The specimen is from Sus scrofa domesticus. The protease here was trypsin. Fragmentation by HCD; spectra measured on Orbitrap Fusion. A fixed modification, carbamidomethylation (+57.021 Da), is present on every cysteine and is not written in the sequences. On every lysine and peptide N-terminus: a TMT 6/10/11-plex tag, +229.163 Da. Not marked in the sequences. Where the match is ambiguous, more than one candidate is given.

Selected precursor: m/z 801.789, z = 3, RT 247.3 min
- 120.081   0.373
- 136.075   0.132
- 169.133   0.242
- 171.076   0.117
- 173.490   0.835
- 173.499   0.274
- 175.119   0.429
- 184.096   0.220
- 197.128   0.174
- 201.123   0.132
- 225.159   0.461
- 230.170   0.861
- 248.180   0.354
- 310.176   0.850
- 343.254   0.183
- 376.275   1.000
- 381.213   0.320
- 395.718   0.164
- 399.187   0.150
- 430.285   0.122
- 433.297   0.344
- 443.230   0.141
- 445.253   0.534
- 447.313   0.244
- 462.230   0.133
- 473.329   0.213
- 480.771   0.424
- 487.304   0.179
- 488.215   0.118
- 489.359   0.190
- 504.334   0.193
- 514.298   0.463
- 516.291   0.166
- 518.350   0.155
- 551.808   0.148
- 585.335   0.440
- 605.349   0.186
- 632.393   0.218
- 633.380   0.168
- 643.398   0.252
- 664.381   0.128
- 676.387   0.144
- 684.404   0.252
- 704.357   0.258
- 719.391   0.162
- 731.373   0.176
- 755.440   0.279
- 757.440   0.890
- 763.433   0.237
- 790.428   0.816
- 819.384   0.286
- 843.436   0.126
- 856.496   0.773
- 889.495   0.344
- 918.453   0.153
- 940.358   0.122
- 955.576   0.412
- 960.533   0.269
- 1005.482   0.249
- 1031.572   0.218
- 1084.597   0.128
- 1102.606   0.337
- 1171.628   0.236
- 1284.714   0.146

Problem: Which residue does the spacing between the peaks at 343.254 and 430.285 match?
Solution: It works out to 87.031, which fits serine (S) (residue mass 87.032).

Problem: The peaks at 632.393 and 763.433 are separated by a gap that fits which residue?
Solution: That is a gap of 131.040, so it matches methionine (M) (residue mass 131.040).

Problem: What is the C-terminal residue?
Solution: Lysine, written K.

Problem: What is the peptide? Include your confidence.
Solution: ISVNNVVPVFDNLMQQK [high]

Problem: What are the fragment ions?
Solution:
y1	376.275
y2	504.334
y3	632.393
y4	763.433
b1	343.254
b2	430.285
b4	643.398
b5	757.440
b7	955.576
y2-NH3	487.304
immonium F	120.081
intact tag	230.170

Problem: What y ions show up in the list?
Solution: y1, y2, y3 and y4.

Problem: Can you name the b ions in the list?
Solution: b1, b2, b4, b5 and b7.